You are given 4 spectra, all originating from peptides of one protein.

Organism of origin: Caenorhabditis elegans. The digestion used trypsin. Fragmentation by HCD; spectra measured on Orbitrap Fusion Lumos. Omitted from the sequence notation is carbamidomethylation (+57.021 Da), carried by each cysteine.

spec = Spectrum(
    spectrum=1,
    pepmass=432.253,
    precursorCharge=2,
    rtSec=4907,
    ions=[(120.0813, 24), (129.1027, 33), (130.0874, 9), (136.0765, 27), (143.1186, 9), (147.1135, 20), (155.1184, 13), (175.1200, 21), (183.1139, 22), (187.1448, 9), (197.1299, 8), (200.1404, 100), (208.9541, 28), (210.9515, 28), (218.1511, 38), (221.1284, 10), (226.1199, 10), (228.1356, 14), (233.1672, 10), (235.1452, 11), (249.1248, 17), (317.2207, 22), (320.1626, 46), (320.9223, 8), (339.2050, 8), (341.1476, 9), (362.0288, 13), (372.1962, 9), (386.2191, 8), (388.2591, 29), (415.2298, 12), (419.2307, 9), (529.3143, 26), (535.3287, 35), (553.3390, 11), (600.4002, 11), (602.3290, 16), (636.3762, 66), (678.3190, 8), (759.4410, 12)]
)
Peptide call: NLTFAVAK (0.99)
Annotation: 120.08 (F immonium), 129.10 (y1-H2O), 130.09 (y1-NH3), 147.11 (y1), 200.14 (a2), 218.15 (y2), 221.13 (TF-CO internal), 228.14 (b2), 249.12 (TF internal), 317.22 (y3), 320.16 (TFA internal), 388.26 (y4), 419.23 (TFAV internal), 535.33 (y5), 636.38 (y6)

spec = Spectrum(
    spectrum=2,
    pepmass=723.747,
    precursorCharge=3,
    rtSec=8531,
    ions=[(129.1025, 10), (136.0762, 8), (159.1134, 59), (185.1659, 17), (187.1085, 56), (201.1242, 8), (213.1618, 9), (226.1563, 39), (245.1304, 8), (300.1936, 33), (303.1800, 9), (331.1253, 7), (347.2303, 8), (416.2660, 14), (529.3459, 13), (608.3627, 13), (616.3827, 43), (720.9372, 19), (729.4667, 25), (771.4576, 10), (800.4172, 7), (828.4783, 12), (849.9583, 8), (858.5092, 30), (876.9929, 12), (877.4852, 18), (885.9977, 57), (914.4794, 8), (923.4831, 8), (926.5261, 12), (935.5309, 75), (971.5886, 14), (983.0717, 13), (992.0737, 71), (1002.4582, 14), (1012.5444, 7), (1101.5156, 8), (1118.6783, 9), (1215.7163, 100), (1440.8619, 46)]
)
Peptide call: SVIVDNTPKPFIELSLLQR (0.99)
Annotation: 159.11 (a2), 185.17 (VI-CO internal), 187.11 (b2), 201.12 (LS internal), 213.16 (VI internal), 226.16 (PK internal), 245.13 (PF internal), 300.19 (b3), 303.18 (y2), 331.13 (DNT internal), 416.27 (y3), 529.35 (y4), 608.36 (y10^2), 616.38 (y5), 720.94 (y12^2), 729.47 (y6), 771.46 (y13^2), 828.48 (y14^2), 858.51 (y7), 876.99 (y15-H2O^2), 877.49 (b16^2), 886.00 (y15^2), 926.53 (y16-H2O^2), 935.53 (y16^2), 971.59 (y8), 983.07 (y17-H2O^2), 992.07 (y17^2), 1118.68 (y9), 1215.72 (y10), 1440.86 (y12)

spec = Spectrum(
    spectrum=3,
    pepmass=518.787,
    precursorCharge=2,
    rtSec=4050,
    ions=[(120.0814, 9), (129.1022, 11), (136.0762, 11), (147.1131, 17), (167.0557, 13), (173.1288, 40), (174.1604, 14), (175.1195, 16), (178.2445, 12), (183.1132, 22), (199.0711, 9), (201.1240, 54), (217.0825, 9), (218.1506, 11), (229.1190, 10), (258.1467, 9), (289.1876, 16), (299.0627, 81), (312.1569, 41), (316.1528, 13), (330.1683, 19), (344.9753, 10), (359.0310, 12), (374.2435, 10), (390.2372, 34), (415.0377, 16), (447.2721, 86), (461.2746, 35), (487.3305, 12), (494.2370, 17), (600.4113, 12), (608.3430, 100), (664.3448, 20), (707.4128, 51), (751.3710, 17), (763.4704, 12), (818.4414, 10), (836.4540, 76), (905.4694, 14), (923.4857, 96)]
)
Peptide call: LSEVFATAAK (0.99)
Annotation: 120.08 (F immonium), 129.10 (y1-H2O), 147.11 (y1), 173.13 (a2), 183.11 (b2-H2O), 199.07 (SE-H2O internal), 201.12 (b2), 217.08 (SE internal), 218.15 (y2), 229.12 (EV internal), 289.19 (y3), 312.16 (b3-H2O), 316.15 (SEV internal), 330.17 (b3), 390.24 (y4), 461.27 (y5), 608.34 (y6), 707.41 (y7), 818.44 (y8-H2O), 836.45 (y8), 905.47 (y9-H2O), 923.49 (y9)

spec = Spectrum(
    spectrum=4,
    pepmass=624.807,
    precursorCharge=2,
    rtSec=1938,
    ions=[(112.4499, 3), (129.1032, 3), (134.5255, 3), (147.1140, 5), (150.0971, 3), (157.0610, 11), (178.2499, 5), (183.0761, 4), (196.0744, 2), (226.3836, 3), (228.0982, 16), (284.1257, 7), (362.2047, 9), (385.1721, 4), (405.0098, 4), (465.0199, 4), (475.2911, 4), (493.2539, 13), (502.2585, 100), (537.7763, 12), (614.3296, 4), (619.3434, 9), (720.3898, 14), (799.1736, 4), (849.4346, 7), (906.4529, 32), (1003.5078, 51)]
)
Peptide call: SSAPGETGSISQK (0.99)
Annotation: 129.10 (y1-H2O), 147.11 (y1), 157.06 (b2-H2O), 228.10 (b3-H2O), 284.13 (PGE internal), 362.20 (y3), 385.17 (PGET internal), 475.29 (y4), 493.25 (y10-H2O^2), 502.26 (y10^2), 537.78 (y11^2), 619.34 (y6), 720.39 (y7), 849.43 (y8), 906.45 (y9), 1003.51 (y10)

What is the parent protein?
Vacuolar protein sorting-associated protein 13 (vps-13a, Q94010).